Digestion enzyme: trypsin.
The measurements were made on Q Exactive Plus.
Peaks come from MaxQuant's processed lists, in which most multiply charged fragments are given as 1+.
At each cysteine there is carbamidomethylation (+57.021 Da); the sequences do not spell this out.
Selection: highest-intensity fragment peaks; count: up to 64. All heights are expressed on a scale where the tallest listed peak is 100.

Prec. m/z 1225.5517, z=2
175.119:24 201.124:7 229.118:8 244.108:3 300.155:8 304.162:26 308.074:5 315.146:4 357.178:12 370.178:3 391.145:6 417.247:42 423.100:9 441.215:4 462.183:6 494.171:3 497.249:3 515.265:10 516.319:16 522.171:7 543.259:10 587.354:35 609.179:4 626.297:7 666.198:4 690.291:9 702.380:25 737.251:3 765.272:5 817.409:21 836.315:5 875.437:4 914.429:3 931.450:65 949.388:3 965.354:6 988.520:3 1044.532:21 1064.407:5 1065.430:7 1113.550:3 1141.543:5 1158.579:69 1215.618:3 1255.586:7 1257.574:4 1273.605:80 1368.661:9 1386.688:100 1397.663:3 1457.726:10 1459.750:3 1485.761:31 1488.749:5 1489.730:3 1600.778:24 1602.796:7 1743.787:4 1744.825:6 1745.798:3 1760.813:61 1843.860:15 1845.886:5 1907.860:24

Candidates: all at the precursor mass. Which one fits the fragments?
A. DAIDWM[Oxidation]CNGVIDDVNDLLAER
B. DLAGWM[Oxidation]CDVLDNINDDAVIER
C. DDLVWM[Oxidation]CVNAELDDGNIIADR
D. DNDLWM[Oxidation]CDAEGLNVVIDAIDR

Chosen: B (DLAGWM[Oxidation]CDVLDNINDDAVIER).

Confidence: confident, 99%
Annotation: 175.12 is y1, 304.16 is y2, 417.25 is y3, 516.32 is y4, 587.35 is y5, 702.38 is y6, 817.41 is y7, 931.45 is y8, 1044.53 is y9, 1158.58 is y10, 1273.61 is y11, 1386.69 is y12, 1485.76 is y13, 1600.78 is y14, 1760.81 is y15, 1907.86 is y16, 229.12 is b2, 300.16 is b3, 357.18 is b4, 543.26 is b5, 690.29 is b6, 965.35 is b8, 1064.41 is b9, 914.43 is y8-NH3, 1141.54 is y10-NH3, 1255.59 is y11-H2O, 1368.66 is y12-H2O, 1743.79 is y15-NH3, 1843.86 is y16-CH4SO, 626.30 is b6-CH4SO, 201.12 is a2, 515.27 is a5, 244.11 is internal GW, 308.07 is internal M[Oxidation]C, 315.15 is internal AGW, 391.15 is internal GWM[Oxidation], 423.10 is internal M[Oxidation]CD, 462.18 is internal AGWM[Oxidation], 522.17 is internal M[Oxidation]CDV, 609.18 is internal WM[Oxidation]CD